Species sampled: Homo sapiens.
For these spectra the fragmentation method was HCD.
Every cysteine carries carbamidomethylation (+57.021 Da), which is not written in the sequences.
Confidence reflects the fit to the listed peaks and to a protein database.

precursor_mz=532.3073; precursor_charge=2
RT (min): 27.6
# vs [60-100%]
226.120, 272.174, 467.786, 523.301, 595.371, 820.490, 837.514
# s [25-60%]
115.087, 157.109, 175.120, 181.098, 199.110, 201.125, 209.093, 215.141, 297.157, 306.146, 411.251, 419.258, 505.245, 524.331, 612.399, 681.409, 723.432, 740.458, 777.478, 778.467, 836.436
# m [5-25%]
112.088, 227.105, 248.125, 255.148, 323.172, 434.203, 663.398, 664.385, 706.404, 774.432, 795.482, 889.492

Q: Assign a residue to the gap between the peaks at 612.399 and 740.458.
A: The difference is 128.059, which corresponds to glutamine (Q), residue mass 128.059.

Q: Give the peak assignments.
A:
* 175.120 = y1
* 272.174 = y2
* 612.399 = y5
* 740.458 = y6
* 837.514 = y7
* 419.258 = y7 2+
* 467.786 = y8 2+
* 227.105 = b2
* 889.492 = b8
* 157.109 = y1-H2O
* 255.148 = y2-NH3
* 411.251 = y3-NH3
* 524.331 = y4-NH3
* 595.371 = y5-NH3
* 723.432 = y6-NH3
* 820.490 = y7-NH3
* 209.093 = b2-H2O
* 306.146 = b3-H2O
* 434.203 = b4-H2O
* 505.245 = b5-H2O
* 774.432 = b7-H2O
* 199.110 = a2
* 523.301 = precursor-H2O 2+
* 226.120 = internal PQ
* 297.157 = internal PQA
* 323.172 = internal PPQ
* 663.398 = internal PPQALR
* 112.088 = imm R-NH3

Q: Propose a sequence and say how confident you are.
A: [+42.0106]-SPPQALRPR
Certainty: high

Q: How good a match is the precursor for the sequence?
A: The m/z calculates to 532.3040, so the error is +6.2 ppm.